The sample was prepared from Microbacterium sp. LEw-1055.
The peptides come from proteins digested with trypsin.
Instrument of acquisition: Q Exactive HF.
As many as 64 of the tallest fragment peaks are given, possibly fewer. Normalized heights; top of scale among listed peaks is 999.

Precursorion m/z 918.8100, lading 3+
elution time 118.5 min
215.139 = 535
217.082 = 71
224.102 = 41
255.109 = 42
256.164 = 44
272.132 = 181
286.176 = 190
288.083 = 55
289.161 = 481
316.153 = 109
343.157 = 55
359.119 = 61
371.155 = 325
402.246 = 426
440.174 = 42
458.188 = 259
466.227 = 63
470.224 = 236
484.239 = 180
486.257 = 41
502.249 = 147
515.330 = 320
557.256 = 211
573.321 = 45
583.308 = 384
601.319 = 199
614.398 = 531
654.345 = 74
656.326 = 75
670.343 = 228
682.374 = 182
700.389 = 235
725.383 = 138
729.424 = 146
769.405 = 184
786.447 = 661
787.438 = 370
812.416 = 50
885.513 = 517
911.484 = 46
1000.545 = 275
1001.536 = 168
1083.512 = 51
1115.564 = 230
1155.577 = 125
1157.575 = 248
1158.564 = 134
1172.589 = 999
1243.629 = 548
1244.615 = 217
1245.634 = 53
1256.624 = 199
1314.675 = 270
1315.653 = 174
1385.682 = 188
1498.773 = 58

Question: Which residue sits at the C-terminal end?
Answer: The residue is arginine (R).

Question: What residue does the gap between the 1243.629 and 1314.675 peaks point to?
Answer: The separation is 71.046, consistent with alanine (A) at residue mass 71.037.

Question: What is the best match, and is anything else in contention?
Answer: TLASEVVSPSGEVLAAAGDDVGDVLINR (0.99)

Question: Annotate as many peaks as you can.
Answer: 215.139 -> b2 | 217.082 -> SE internal | 256.164 -> LAA internal | 272.132 -> y2-NH3 | 286.176 -> b3 | 288.083 -> GDD internal | 289.161 -> y2 | 316.153 -> SEV internal | 359.119 -> AGDD internal | 371.155 -> PSGE internal | 402.246 -> y3 | 470.224 -> PSGEV internal | 484.239 -> b5-H2O | 502.249 -> b5 | 515.330 -> y4 | 573.321 -> a6 | 583.308 -> b6-H2O | 601.319 -> b6 | 614.398 -> y5 | 682.374 -> b7-H2O | 700.389 -> b7 | 729.424 -> y6 | 769.405 -> b8-H2O | 786.447 -> y7 | 885.513 -> y8 | 1000.545 -> y9 | 1115.564 -> y10 | 1155.577 -> y11-NH3 | 1157.575 -> b12 | 1172.589 -> y11 | 1243.629 -> y12 | 1256.624 -> b13 | 1314.675 -> y13 | 1498.773 -> y15

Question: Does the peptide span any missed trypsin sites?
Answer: None present.

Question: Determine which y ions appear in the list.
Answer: y2, y3, y4, y5, y6, y7, y8, y9, y10, y11, y12, y13 and y15.